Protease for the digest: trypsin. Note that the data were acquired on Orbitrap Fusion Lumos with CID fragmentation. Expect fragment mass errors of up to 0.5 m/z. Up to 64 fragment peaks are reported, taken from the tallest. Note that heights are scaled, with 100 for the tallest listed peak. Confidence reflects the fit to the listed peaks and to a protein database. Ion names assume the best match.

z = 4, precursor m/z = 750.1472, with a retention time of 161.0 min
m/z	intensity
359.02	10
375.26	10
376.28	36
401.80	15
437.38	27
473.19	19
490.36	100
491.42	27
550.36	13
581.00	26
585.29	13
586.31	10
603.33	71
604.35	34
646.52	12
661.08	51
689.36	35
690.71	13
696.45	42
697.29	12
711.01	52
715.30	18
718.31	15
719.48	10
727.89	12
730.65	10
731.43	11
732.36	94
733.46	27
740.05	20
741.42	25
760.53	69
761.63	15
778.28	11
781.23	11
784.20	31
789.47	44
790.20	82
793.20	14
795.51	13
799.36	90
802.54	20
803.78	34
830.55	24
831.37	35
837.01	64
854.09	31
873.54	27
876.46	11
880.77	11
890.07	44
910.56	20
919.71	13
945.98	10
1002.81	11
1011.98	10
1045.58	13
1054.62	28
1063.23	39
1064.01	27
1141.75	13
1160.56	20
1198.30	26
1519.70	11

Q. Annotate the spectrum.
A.
376.28  y1
437.38  b6++
490.36  y2 or b2
581.00  b9++
585.29  y3-H2O
603.33  y3
604.35  y3 M+1
646.52  b10++
661.08  y9++
689.36  b4
696.45  y10++
711.01  b11++
740.05  y11++
760.53  b12++
789.47  y12++
802.54  b5
803.78  b13++
830.55  y5
854.09  y13++
873.54  b6
890.07  b15++
910.56  y14-H2O++
919.71  y14++
1045.58  b8
1063.23  y17++
1141.75  b19++
1160.56  b9
1198.30  b20++
1519.70  b12

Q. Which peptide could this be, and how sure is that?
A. (tmt)-LFAQLAGDDMEVSATELM(ox)NILNK(tmt)
Match confidence: high
Lower-ranked matches: -